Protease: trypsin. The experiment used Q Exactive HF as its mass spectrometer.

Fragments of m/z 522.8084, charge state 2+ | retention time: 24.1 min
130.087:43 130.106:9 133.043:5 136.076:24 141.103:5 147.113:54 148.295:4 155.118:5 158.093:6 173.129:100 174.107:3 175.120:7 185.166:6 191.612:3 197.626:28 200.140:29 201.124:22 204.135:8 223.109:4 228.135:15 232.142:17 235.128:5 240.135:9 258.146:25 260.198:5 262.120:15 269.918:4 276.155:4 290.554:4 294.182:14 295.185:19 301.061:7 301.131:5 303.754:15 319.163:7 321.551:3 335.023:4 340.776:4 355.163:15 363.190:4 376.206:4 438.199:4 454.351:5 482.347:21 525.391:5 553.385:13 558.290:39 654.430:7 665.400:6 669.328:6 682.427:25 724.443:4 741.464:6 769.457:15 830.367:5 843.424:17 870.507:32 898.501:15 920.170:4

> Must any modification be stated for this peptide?
No, there is none to report.

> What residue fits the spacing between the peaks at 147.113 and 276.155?
A residue mass of 129.043, that of glutamate (E), matches the observed gap of 129.042.

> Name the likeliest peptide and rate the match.
  RLVIAESEK, probability 0.99

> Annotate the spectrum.
147.113 (y1); 130.087 (y1-NH3); 870.507 (y8-H2O); 258.146 (y2-H2O); 682.427 (b6); 482.347 (b4); 898.501 (b8); 769.457 (b7); 553.385 (b5); 654.430 (a6); 665.400 (b6-NH3); 741.464 (a7); 454.351 (a4); 525.391 (a5); 363.190 (y3); 276.155 (y2)

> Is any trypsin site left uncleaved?
1, located after R1.